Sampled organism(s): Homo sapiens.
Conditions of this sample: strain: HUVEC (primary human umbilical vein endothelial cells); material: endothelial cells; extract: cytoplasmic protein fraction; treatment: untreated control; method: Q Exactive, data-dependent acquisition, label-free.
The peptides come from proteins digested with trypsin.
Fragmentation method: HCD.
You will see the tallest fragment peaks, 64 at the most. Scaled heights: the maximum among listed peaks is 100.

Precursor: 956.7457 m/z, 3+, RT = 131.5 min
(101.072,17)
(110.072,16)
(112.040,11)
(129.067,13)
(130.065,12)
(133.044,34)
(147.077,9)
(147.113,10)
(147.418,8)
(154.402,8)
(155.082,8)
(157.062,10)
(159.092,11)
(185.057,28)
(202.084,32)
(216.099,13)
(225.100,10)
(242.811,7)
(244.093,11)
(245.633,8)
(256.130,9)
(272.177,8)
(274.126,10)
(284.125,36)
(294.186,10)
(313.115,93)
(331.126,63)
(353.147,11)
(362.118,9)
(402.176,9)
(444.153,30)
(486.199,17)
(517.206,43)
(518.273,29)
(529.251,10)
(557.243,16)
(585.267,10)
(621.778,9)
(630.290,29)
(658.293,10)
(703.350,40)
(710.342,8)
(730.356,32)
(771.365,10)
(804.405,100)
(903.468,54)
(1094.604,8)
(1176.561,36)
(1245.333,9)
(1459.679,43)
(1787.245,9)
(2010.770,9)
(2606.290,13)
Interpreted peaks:
y1: 147.113
y2: 294.186
y4: 518.273
y6: 703.350
y7: 804.405
y8: 903.468
y13: 1459.679
y13 2+: 730.356
b2: 202.084
b3: 331.126
b4: 517.206
b5: 630.290
b2-NH3: 185.057
b3-H2O: 313.115
int PG: 155.082
int QS: 216.099
int SH: 225.100
int NE: 244.093
int PGE: 284.125
int EC(+57.02)PG: 444.153
int PGEC(+57.02)L: 557.243
Imm-Q: 101.072
Imm-H: 110.072
Imm-C(cam): 133.044
Imm-W: 159.092
Best candidate: NSQ(+0.98)WIC(+57.02)SNEEC(+57.02)PGEC(+57.02)LVTGQSHFK
Confidence: 0.70
Close rivals: N(+0.98)SQWIC(+57.02)SNEEC(+57.02)PGEC(+57.02)LVTGQSHFK (0.30)
Measured neutral mass: 2867.215 Da